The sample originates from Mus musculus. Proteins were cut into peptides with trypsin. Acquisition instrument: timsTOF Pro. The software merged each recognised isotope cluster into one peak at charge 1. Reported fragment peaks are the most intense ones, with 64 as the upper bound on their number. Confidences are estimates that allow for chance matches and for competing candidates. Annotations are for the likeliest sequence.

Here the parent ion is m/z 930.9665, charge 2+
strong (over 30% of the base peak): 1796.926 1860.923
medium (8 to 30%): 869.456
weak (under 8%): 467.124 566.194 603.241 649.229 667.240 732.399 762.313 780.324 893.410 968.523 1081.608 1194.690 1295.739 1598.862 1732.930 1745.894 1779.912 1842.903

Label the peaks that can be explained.
732.40: y7
869.46: y8
968.52: y9
1081.61: y10
1194.69: y11
1295.74: y12
1598.86: y15
1745.89: y16
467.12: b4
566.19: b5
667.24: b6
780.32: b7
893.41: b8
603.24: b6-CH4SO
649.23: b6-H2O
762.31: b7-H2O
1860.92: p

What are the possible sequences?
DM[+15.9949]GM[+15.9949]VTILVHNTASALR
ID confidence: 99%

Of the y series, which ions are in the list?
y7, y8, y9, y10, y11, y12, y15 and y16.

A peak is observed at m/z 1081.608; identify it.
The peak at m/z 1081.608 is the ion y10, which here means the last 10 residues (LVHNTASALR), charge 1+.

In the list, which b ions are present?
b4, b5, b6, b7 and b8.